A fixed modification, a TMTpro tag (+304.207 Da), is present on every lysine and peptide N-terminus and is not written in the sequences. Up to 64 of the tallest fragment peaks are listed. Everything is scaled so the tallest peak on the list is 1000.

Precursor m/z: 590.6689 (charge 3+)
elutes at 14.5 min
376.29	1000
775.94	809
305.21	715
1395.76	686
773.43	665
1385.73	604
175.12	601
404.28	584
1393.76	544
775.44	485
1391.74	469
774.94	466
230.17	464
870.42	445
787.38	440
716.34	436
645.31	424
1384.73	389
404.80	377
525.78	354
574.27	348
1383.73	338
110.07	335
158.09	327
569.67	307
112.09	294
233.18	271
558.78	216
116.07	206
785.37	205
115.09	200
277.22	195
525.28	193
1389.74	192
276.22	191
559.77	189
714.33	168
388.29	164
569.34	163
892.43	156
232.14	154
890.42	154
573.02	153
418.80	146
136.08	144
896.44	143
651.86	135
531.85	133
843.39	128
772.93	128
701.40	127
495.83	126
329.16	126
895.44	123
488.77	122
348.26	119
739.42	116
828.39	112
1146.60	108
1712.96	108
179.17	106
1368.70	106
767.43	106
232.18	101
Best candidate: VKM[Oxidation]AAAGGGGGGGR (confidence 99%)
Mods: oxidation on M3 | Error: -0.8 ppm | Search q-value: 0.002 | Protein match: Heterogeneous nuclear ribonucleoprotein L (HNRNPL, P14866) | Species: Homo sapiens | Neutral mass: 1768.985 Da | Peptide ends: one end was not made by the enzyme | Residues whose order the peaks leave open: none
Peak identities:
376.29	1000 a1
775.94	809 ?
305.21	715 tag ion
1395.76	686 ?
773.43	665 ?
1385.73	604 ?
175.12	601 y1
404.28	584 b1
1393.76	544 ?
775.44	485 ?
1391.74	469 ?
774.94	466 ?
230.17	464 ?
870.42	445 y12-CH4SO
787.38	440 y11
716.34	436 y10
645.31	424 y9
1384.73	389 ?
404.80	377 ?
525.78	354 ?
574.27	348 y8
1383.73	338 ?
110.07	335 ?
158.09	327 y1-NH3
569.67	307 prec-CH4SO^3+ M+1
112.09	294 imm(R-NH3)
233.18	271 ?
558.78	216 ?
116.07	206 ?
785.37	205 ?
115.09	200 ?
277.22	195 ?
525.28	193 ?
1389.74	192 ?
276.22	191 ?
559.77	189 ?
714.33	168 ?
388.29	164 ?
569.34	163 prec-CH4SO^3+
892.43	156 ?
232.14	154 y2
890.42	154 ?
573.02	153 ?
418.80	146 b2^2+
136.08	144 ?
896.44	143 ?
651.86	135 ?
531.85	133 ?
843.39	128 ?
772.93	128 ?
701.40	127 ?
495.83	126 ?
329.16	126 y4-NH3
895.44	123 ?
488.77	122 ?
348.26	119 ?
739.42	116 ?
828.39	112 ?
1146.60	108 ?
1712.96	108 ?
179.17	106 ?
1368.70	106 ?
767.43	106 ?
232.18	101 ?

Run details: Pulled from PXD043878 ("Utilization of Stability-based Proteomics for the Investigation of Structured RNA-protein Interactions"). organism=Homo sapiens. LNCaP nuclear lysates treated with RNA ligands; SPROX, TPP or triple helix pulldown; iFASP digestion, TMT 16-plex labelling, offline C18 cleanup; LC-MS/MS on Orbitrap Exploris 480. Experimental condition: strain: LNCaP; material: nuclear lysate. Enzyme: trypsin. Acquisition: HCD on Orbitrap Exploris 480.